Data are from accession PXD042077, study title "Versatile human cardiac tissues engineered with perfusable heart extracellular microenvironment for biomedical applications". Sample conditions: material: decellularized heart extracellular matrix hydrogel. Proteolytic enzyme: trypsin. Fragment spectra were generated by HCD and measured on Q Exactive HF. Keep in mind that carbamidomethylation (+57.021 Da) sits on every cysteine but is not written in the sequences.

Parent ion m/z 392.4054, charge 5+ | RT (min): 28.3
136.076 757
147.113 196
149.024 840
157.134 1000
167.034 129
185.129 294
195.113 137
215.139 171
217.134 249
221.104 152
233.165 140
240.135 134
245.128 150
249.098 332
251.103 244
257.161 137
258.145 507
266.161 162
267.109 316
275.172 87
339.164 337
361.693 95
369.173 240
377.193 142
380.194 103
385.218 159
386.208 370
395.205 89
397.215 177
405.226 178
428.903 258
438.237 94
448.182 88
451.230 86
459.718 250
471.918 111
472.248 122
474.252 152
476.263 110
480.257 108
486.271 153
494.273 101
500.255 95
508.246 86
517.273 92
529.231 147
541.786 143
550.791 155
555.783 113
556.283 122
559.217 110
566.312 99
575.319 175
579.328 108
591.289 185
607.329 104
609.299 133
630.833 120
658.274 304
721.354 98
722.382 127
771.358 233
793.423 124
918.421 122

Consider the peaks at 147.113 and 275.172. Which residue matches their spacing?
Gap 128.059: glutamine (Q), residue mass 128.059.

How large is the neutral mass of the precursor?
Mass (neutral) 1956.991 Da, computed as (m/z − 1.00728) × 5.

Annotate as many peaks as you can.
Imm-Y: 136.076
y1+: 147.113
a2+: 157.134
b2+: 185.129
y2-H2O+: 257.161
y2-NH3+: 258.145
y2+: 275.172
int EHK-H2O: 377.193
int LEH: 380.194
y3-H2O+: 385.218
y3-NH3+: 386.208
int EHK: 395.205
b7++: 397.215
b11+++: 438.237
b4+: 451.230
int HKVD: 480.257
int EHKV: 494.273
y4+: 517.273
b10-H2O++: 566.312
b10++: 575.319
b5+: 579.328
b7+: 793.423

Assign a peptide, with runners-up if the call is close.
ALEHKVDLKDYENQQK (99%)

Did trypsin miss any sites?
2, after K5 and K9.